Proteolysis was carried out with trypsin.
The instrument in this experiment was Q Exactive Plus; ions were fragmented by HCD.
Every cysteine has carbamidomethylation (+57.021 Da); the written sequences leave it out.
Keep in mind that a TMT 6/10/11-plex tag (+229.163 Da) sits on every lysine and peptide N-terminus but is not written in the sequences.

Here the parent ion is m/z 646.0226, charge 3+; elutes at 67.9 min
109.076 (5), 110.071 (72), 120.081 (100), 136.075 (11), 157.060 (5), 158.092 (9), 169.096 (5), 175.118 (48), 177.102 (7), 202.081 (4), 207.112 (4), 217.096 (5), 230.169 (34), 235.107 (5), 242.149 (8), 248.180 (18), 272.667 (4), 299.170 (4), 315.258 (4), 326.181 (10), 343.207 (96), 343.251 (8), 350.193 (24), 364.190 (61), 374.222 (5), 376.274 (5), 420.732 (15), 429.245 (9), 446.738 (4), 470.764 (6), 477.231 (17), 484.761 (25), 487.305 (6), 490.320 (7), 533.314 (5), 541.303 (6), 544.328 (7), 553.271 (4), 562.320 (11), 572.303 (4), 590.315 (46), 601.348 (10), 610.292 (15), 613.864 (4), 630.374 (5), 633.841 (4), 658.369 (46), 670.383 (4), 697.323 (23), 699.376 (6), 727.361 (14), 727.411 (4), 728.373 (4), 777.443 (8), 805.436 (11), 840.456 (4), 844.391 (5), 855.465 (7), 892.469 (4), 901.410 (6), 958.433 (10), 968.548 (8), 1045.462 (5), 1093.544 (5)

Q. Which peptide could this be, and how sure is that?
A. {"CSIHLQLQGLVDPAR": "near certain, 99%"}

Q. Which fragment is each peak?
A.
ion	m/z
y3	343.207
immonium H	110.071
b4++	364.190
y1	175.118
b3	590.315
whole tag	230.169
b6++	484.761
b2	477.231
b5++	420.732
a3	562.320
y3-NH3	326.181
y1-NH3	158.092
y9	968.548
internal LQ	242.149
y8	855.465
b7++	541.303
internal PA	169.096
b9++	633.841
y7	727.411
y6	670.383
b5	840.456
b3-H2O	572.303
internal LQG	299.170

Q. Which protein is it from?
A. Valine--tRNA ligase (Vars1, Q9Z1Q9), residues 1184 to 1198.